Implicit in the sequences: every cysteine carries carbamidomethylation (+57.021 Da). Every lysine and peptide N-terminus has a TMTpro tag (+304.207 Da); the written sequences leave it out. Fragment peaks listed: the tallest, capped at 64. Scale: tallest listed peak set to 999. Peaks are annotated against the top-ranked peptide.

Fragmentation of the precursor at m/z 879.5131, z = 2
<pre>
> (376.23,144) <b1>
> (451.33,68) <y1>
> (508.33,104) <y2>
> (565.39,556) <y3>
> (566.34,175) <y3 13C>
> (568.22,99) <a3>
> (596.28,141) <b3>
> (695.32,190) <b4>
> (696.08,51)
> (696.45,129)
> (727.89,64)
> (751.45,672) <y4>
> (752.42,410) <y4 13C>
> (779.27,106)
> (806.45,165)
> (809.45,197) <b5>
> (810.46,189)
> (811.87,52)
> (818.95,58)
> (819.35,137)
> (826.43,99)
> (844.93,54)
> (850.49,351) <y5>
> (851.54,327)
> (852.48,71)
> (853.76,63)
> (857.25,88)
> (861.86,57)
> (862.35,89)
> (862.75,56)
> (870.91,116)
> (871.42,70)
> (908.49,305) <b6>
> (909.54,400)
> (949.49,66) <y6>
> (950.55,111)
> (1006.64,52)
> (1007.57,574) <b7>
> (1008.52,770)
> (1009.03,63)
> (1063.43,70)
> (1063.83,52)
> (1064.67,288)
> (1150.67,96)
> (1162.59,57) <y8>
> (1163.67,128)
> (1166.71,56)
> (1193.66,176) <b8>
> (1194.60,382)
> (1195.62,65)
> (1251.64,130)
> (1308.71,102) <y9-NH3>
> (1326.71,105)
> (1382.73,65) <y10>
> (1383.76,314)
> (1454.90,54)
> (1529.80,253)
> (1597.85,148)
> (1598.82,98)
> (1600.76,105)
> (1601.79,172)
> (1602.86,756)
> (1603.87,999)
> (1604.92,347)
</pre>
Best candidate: AGYVNVVWGGK (99%)
Formula: C70[13C]14H130N16[15N]4O20
Theoretical neutral mass: 1757.0121 Da
Precursor mass error: -0.3 ppm
Share of listed intensity explained: 36%
Cleavages seen: 9 of 10
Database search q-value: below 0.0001
Organism: Streptomyces formicae

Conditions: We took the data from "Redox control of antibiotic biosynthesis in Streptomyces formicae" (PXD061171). Sample species: Streptomyces formicae. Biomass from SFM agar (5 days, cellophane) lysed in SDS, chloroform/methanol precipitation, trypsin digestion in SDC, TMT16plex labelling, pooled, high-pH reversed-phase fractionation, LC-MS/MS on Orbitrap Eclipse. The sample: material: whole-cell biomass; medium: SFM agar; time: 5 days growth. Digested with trypsin. Fragment spectra were generated by CID and measured on Orbitrap Eclipse. Fragment masses are of low resolution, good to about 0.5 m/z.